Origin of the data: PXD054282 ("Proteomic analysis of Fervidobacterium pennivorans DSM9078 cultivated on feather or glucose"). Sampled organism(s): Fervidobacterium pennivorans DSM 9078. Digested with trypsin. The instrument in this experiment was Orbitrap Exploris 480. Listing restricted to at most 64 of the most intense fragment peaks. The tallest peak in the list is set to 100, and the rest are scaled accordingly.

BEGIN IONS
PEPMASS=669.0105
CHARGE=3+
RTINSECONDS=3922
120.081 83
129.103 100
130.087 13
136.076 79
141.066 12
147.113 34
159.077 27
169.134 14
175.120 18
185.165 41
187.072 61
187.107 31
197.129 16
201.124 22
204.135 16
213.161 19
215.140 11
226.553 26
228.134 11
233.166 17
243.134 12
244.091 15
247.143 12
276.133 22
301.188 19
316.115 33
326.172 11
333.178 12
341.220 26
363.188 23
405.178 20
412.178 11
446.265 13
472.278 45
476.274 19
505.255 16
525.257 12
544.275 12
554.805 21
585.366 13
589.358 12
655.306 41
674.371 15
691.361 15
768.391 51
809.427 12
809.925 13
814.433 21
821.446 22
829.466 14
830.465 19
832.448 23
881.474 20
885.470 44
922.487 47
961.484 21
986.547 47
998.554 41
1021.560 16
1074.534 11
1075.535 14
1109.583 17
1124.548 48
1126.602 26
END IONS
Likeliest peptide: KDPDAQLIYENEILSEK, probability 99%
Modifications: none
Chemical formula: C88H141N21O32
Mass error: +2.3 ppm
From protein: Uncharacterized protein (Ferpe_0990, H9UC56)
Organism: Fervidobacterium pennivorans
Precursor neutral mass: 2004.010 Da
Order not fixed by the main ion series: K1-Q6, N11-E12, S15-E16
Identified fragments:
  129.103 y1-H2O
  136.076 immonium Y
  768.391 b7
  1124.548 y9
  655.306 b6
  147.113 y1
  832.448 y7
  363.188 y3
  961.484 y8
  814.433 y7-H2O
  881.474 b8
  476.274 y4
  130.087 y1-NH3
  589.358 y5
Probably co-isolated: IVQLANDLPEVK/2 at m/z 669.89, with b2 213.161, b3 341.220, y4 472.278, y5 585.366, y8 885.470, y9 998.554